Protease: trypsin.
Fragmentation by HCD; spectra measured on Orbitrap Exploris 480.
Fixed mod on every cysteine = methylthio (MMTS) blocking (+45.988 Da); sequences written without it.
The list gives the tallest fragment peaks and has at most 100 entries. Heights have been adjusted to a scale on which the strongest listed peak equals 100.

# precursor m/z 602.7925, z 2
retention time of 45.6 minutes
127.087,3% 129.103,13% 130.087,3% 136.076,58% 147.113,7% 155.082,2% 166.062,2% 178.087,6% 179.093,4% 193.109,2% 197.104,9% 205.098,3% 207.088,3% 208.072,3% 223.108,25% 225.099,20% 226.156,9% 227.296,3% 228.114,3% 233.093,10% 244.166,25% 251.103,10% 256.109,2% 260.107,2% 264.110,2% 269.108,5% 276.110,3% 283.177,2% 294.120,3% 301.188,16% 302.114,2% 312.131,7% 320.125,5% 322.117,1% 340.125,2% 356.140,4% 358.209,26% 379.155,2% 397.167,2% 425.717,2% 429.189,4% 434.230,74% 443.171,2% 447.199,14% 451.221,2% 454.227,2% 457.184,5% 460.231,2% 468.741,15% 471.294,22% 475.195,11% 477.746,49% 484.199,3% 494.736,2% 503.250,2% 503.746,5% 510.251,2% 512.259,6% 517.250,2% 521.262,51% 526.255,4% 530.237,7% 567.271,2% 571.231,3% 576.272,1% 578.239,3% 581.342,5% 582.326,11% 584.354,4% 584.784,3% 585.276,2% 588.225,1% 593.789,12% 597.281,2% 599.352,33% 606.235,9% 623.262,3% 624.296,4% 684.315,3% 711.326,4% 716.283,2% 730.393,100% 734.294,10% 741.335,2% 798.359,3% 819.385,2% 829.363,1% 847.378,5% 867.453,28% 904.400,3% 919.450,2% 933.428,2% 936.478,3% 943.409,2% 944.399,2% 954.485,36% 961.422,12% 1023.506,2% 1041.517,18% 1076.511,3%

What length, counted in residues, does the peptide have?
The peptide has 11 residues.

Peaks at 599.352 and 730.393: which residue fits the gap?
The gap is 131.041, which matches methionine (M), residue mass 131.040.

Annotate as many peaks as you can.
147.11 y1 +K, 244.17 y2 +P, 301.19 y3 +G, 358.21 y4 +G, 471.29 y5 +L, 599.35 y6 +Q, 730.39 y7 +M, 867.45 y8 +H, 434.23 y8^2, 954.49 y9 +S, 477.75 y9^2, 1041.52 y10 +S, 521.26 y10^2, 251.10 b2 +YS, 475.20 b4 +SH, 606.24 b5 +M, 734.29 b6 +Q, 847.38 b7 +L, 904.40 b8 +G, 961.42 b9 +G, 129.10 y1-H2O, 130.09 y1-NH3, 226.16 y2-H2O, 283.18 y3-H2O, 582.33 y6-NH3, 425.72 y8-NH3^2, 936.48 y9-H2O, 468.74 y9-H2O^2, 1023.51 y10-H2O, 512.26 y10-H2O^2, 233.09 b2-H2O, 320.13 b3-H2O, 457.18 b4-H2O, 588.23 b5-H2O, 716.28 b6-H2O, 829.36 b7-H2O, 943.41 b9-H2O, 944.40 b9-NH3, 223.11 a2, 447.20 a4, 578.24 a5, 819.39 a7, 933.43 a9, 593.79 p-H2O^2, 127.09 internal GP-CO, 155.08 internal GP, 197.10 internal SH-CO, 207.09 internal SH-H2O, 225.10 internal SH, 260.11 internal MQ, 269.11 internal HM, 294.12 internal SSH-H2O, 312.13 internal SSH, 356.14 internal SHM, 397.17 internal HMQ, 443.17 internal SSHM, 484.20 internal SHMQ, 510.25 internal HMQL, 136.08 immonium Y

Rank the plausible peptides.
YSSHMQLGGPK [very strong, 99%]